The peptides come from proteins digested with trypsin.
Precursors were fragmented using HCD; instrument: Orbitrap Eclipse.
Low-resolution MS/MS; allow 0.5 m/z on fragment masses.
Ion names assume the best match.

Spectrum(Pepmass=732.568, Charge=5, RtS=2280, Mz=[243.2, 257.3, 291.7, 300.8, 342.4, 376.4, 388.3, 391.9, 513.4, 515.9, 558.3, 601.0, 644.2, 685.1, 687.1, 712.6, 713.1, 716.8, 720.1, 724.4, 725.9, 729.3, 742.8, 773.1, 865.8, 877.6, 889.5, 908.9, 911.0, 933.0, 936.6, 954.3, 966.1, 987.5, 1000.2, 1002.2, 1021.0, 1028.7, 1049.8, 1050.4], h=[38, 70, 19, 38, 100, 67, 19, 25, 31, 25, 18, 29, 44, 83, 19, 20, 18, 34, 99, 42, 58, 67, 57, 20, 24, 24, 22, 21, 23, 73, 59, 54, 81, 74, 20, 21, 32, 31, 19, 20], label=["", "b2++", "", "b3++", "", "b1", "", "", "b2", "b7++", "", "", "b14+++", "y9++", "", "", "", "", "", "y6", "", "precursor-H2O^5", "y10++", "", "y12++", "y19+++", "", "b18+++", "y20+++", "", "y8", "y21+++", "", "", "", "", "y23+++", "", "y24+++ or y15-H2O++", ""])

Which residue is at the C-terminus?
Arginine [R].

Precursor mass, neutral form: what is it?
Evaluating 5 × (m/z − 1.00728) gives 3657.804 Da.

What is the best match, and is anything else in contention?
[+304.2071]-AHSTVETERLDQEEM[+15.9949]VDK[+304.2071]PDIGSYER (fairly confident)

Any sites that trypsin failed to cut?
1 left uncut: after R9.

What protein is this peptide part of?
DmX-like protein 2 (Dmxl2, Q8BPN8), residues 2096 to 2121.

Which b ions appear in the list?
b1, b2, b3, b7, b14 and b18.